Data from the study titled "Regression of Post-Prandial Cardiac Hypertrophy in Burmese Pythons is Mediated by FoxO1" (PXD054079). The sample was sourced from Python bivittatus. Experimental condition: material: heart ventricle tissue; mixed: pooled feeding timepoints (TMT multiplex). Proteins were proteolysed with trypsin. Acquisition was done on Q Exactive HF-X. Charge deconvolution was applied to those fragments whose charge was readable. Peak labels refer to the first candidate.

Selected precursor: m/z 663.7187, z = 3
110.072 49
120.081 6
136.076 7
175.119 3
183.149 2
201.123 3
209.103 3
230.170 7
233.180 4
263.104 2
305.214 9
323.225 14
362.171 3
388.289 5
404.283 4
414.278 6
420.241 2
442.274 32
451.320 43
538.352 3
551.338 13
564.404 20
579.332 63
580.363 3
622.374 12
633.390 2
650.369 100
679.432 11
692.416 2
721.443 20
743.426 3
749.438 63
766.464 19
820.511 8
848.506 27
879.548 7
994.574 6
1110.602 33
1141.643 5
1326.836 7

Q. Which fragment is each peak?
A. 451.320 = y1 | 564.404 = y2 | 679.432 = y3 | 766.464 = y4 | 879.548 = y5 | 994.574 = y6 | 1141.643 = y7 | 442.274 = b1 | 579.332 = b2 | 650.369 = b3 | 749.438 = b4 | 848.506 = b5 | 1110.602 = b7 | 414.278 = a1 | 551.338 = a2 | 622.374 = a3 | 721.443 = a4 | 820.511 = a5 | 201.123 = LS internal | 209.103 = HA internal | 263.104 = FD internal | 362.171 = VFD internal | 110.072 = immonium H | 120.081 = immonium F | 305.214 = cleaved tag

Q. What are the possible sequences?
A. (+304.21)-HHAVVFDLSDIK(+304.21) [secure]

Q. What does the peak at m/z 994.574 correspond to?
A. m/z: 994.574 | Ion: y6 | Description: the last 6 residues (DLSDIK), charge 1+

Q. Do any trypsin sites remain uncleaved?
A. None.

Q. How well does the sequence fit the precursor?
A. The deviation from the calculated m/z of 663.7186 is +0.1 ppm.